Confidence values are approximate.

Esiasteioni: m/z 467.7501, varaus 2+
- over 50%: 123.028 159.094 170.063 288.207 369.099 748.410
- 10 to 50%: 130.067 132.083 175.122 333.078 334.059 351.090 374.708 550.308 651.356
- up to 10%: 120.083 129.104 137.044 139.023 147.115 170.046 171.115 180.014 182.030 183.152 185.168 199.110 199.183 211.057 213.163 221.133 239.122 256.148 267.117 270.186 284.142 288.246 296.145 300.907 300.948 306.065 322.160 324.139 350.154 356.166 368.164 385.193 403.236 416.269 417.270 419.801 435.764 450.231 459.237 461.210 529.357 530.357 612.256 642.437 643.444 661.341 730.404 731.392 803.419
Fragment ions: immonium F (120.083) | immonium W (159.094) | y1 (175.122) | a2 (256.148) | b2 (284.142) | y2 (288.207) | y6^2+ (374.708) | b3 (385.193) | y3 (403.236) | parent-NH3^2+ (459.237) | PTFD internal (461.210) | y4 (550.308) | y5 (651.356) | y6-H2O (730.404) | y6 (748.410)
Proposed sequence: WPTFDLR (0.99)
Mods: none | Elemental formula: C45H63N11O11 | Precursor mass error: +15.8 ppm | Backbone bonds with an ion: 6 of 6 | Protein match: tRNA(Met) cytidine acetate ligase (tmcAL, A0A2X0QKS4) | Protein positions: 154-160 | Stretches of unproven order: none

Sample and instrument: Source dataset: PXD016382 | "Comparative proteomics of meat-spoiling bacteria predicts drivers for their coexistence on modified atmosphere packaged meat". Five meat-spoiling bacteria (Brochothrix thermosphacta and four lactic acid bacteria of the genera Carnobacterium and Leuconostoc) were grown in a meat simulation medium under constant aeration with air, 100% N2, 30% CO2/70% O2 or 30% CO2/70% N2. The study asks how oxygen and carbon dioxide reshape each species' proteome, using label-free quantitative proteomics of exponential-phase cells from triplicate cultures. Sample conditions: material: bacterial cells; medium: meat simulation medium; time: exponential growth phase. Enzyme used for proteolysis: trypsin. Peptides were fragmented with HCD and the spectra were recorded on Q Exactive HF-X.